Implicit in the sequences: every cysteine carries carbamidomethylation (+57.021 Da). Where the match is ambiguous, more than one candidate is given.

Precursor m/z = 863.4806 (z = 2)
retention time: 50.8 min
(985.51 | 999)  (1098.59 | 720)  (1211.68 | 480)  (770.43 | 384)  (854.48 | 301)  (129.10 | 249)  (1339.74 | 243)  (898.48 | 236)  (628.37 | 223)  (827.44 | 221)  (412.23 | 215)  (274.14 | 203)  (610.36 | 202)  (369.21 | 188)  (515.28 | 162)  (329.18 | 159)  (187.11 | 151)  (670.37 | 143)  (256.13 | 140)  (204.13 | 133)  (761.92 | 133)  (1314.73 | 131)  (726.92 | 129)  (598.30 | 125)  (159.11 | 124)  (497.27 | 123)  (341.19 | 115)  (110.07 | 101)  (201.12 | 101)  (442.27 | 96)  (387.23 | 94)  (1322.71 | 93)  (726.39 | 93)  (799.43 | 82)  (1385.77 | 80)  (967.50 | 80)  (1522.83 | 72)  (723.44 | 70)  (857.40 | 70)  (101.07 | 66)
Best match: SVSLQLISATKADAHGK
Confidence: 99%
Modified residues: none | Elemental formula: C74H128N22O25 | Calculated mass: 1724.9421 Da | Mass error: +2.6 ppm | Share of listed intensity explained: 97% | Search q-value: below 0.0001 | Observed mass: 1724.947 Da | Residues the ladder does not order: S1-V2, A12-D13, G16-K17
Annotated peaks: 985.51 [y10]; 1098.59 [y11]; 1211.68 [y12]; 770.43 [y15^2]; 854.48 [precursor-H2O^2]; 129.10 [y1-H2O]; 1339.74 [y13]; 898.48 [y9]; 628.37 [b6]; 827.44 [y8]; 412.23 [y4]; 274.14 [b3]; 610.36 [b6-H2O]; 369.21 [b4-H2O]; 515.28 [b5]; 329.18 [int SLQ]; 187.11 [b2]; 670.37 [y13^2]; 256.13 [b3-H2O]; 204.13 [y2]; 761.92 [b15^2]; 1314.73 [b13]; 726.92 [y14^2]; 598.30 [y6]; 159.11 [a2]; 497.27 [b5-H2O]; 110.07 [immonium H]; 201.12 [int SL]; 442.27 [int SLQL]; 387.23 [b4]; 1322.71 [y13-NH3]; 726.39 [y7]; 1385.77 [b14]; 967.50 [y10-H2O]; 1522.83 [b15]; 723.44 [b7-H2O]; 101.07 [immonium Q]

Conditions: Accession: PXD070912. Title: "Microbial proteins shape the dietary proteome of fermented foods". Sample details: material: tempeh; extract: SDS lysate, S-Trap tryptic peptides. enzyme=trypsin. Instrument: Orbitrap Exploris 480; fragmentation: HCD.